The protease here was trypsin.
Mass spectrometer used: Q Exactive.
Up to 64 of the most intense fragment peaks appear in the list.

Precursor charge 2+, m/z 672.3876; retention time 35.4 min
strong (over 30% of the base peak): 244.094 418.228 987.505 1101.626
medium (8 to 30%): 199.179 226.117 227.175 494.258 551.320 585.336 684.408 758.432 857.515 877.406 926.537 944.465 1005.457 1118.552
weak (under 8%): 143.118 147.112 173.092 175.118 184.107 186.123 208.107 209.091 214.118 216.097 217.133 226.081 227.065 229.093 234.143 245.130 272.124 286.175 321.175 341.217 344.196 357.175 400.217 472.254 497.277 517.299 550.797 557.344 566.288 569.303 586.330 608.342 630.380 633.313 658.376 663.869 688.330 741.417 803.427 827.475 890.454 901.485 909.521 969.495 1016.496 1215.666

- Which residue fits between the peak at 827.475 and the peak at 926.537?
  The gap is 99.062, which matches valine (V), residue mass 99.068.

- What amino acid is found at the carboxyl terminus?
  Lysine, K.

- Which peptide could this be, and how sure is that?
  KNPFVQLVPSSK, probability 99%

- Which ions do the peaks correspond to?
  y1+ at 147.11 | y2+ at 234.14 | y3+ at 321.18 | y4+ at 418.23 | y5+ at 517.30 | y6+ at 630.38 | y7+ at 758.43 | y8+ at 857.52 | y10+ at 1101.63 | y10++ at 551.32 | y11+ at 1215.67 | y11++ at 608.34 | b5+ at 586.33 | b7+ at 827.48 | b8+ at 926.54 | y4-H2O+ at 400.22 | y7-NH3+ at 741.42 | b2-NH3+ at 226.12 | b5-NH3+ at 569.30 | b8-NH3+ at 909.52 | precursor-NH3++ at 663.87 | int. PSS at 272.12 | int. VQL at 341.22 | int. PFV at 344.20 | int. PFVQ at 472.25 | int. PFVQL at 585.34 | int. PFVQLV at 684.41

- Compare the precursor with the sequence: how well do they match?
  The expected m/z is 672.3877, making the error -0.2 ppm.

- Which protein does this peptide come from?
  Ribosome biogenesis protein NOP53 (At2g40430, O22892), residues 80 to 91; number of other genes with the same peptide: 5.